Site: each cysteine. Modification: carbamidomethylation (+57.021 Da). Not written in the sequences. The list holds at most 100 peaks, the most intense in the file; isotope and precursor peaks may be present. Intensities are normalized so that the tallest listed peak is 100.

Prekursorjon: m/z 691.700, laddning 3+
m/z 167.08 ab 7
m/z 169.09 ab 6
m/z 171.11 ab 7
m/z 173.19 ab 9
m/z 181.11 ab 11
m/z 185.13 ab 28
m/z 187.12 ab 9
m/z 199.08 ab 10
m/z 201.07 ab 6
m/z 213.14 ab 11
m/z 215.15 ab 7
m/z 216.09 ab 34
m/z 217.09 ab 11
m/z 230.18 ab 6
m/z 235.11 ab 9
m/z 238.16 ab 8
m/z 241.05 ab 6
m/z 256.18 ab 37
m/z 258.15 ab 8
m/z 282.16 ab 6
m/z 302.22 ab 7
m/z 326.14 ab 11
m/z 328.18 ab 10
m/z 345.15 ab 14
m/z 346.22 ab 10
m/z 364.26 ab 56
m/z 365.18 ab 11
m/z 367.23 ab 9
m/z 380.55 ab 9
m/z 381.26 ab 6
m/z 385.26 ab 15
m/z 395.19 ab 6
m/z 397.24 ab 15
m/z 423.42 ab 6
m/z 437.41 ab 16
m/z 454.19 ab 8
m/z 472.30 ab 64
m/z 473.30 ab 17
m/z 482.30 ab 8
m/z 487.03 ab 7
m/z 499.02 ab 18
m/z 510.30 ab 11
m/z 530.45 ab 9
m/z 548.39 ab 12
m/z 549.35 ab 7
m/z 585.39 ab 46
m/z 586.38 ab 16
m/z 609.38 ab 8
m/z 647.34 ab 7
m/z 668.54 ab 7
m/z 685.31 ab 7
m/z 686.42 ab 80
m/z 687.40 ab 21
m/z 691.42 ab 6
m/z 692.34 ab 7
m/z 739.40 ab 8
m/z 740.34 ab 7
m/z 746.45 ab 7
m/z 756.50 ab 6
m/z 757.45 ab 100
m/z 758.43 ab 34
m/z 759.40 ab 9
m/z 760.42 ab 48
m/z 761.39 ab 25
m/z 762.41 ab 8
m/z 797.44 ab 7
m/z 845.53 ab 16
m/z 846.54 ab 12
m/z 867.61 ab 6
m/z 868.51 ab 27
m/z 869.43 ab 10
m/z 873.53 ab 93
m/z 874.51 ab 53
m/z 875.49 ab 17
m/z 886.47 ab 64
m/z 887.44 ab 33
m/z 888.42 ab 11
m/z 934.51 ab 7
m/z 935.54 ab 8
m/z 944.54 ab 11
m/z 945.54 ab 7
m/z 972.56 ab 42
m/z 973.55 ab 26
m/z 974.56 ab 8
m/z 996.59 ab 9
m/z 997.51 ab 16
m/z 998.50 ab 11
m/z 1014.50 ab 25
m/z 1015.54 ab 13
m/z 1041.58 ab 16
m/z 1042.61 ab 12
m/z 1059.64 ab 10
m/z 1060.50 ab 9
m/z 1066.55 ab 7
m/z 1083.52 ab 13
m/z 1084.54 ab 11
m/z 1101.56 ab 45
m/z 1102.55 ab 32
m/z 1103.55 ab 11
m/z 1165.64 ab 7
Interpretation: LLHPSPDLVSQEATLSEAR(+10.01)
Estimated confidence: very strong
PTMs: a heavy SILAC label on R19; Chemical formula: C83[13C]6H147N21[15N]4O31; Explained intensity: 70%; Order not shown by the fragments: L1-H3, P4-S5, P6-D7
Peak labels: {"167.08": "y1-H2O", "185.13": "y1", "238.16": "y2-H2O", "256.18": "y2", "364.26": "b3", "365.18": "b3 iso1", "367.23": "y3-H2O", "385.26": "y3", "437.41": "b8++", "454.19": "y4-H2O", "472.30": "y4", "473.30": "y4 iso1", "487.03": "b9++", "530.45": "b10++", "548.39": "b5", "585.39": "y5", "586.38": "y5 iso1", "686.42": "y6", "687.40": "y6 iso1", "739.40": "y7-H2O", "757.45": "y7", "758.43": "y7 iso1", "760.42": "b7", "761.39": "b7 iso1", "868.51": "y8-H2O", "873.53": "b8", "874.51": "b8 iso1", "886.47": "y8", "887.44": "y8 iso1", "972.56": "b9", "973.55": "b9 iso1", "997.51": "y9-NH3", "998.50": "y9-NH3 iso1", "1014.50": "y9", "1015.54": "y9 iso1", "1041.58": "b10-H2O", "1042.61": "b10-H2O iso1", "1059.64": "b10", "1083.52": "y10-H2O", "1084.54": "y10-H2O iso1", "1101.56": "y10", "1102.55": "y10 iso1"}

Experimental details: The sample was obtained from Homo sapiens. Source instrument: Orbitrap Fusion. Expect fragment mass errors of up to 0.5 m/z.